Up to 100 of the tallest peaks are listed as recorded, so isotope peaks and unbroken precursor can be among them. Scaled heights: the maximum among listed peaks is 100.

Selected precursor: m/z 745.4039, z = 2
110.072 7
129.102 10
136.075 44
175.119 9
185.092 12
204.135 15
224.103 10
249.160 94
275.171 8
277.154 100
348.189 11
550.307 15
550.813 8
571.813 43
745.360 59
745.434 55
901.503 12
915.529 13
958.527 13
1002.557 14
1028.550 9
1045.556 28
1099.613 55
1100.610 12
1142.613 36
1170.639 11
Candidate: YLAPSGPSGTLK(carb)AGK (high, 85%)
Modifications: carbamylation on K12; Elemental formula: C66H108N18O21; Share of listed intensity explained: 62%; Cleavages seen: 7 of 14; Protein match: Fascin (FSCN1, Q16658); Taxon: Homo sapiens; Order not shown by the fragments: Y1-L2, P7-K12, G14-K15
Interpreted peaks:
204.135  y2
275.171  y3
901.503  y9
958.527  y10
1045.556  y11
1142.613  y12
571.813  y12^2+
277.154  b2
348.189  b3
129.102  y1-H2O
1028.550  y11-NH3
249.160  a2
185.092  int PS
136.075  Imm-Y

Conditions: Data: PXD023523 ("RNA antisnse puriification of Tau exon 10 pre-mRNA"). Sample species: Homo sapiens. UV crosslinking (600 mJ/cm2), lysis, biotinylated 90-mer DNA probe capture of target RNA on streptavidin beads, tryptic digestion; nanoLC C18 120 min gradient on Q Exactive HF, top-20 DDA; Proteome Discoverer 2.2. Sample conditions: strain: SH-SY5Y; material: cells; genotype: stably expressing Tau minigene; treatment: Tau minigene pre-mRNA probe pull-down; extract: RNA antisense purification after UV crosslinking. The digesting enzyme was trypsin. Which instrument and fragmentation? Q Exactive HF and HCD.